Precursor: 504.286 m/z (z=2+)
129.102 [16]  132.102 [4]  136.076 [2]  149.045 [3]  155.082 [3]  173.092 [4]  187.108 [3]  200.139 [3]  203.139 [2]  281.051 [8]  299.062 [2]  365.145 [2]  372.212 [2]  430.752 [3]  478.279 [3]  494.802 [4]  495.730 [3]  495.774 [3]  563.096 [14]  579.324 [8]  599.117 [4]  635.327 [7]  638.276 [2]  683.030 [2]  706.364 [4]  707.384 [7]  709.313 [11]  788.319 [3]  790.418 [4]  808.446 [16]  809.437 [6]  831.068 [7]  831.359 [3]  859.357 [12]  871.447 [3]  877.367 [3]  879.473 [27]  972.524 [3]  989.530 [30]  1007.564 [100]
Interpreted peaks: 478.279 = y4; 579.324 = y5 +T; 707.384 = y6 +Q; 879.473 = y8 +AT; 200.139 = b2 +KA; 372.212 = b7++; 790.418 = y7-H2O; 495.774 = precursor-NH3++; 1007.564 = precursor
Top hit: KATQTGRVF, probability 99%
Modified residues: none
Calculated mass: 1006.5560 Da
Backbone bonds with an ion: 6 of 8
From protein: Stabilin-1 (STAB1, Q9NY15)
Organism: Homo sapiens
Precursor neutral mass: 1006.557 Da
Order taken from the database: G6-R7, V8-F9

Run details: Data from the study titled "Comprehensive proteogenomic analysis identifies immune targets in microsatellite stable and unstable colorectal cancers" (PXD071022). Source species: Homo sapiens. Sample details: material: primary tumor tissue (colon); clinical group: colorectal signet ring cell carcinoma; extract: HLA class I peptides (W6/32 immunoprecipitation). The samples were not digested with a protease. Spectra were acquired on Orbitrap Ascend.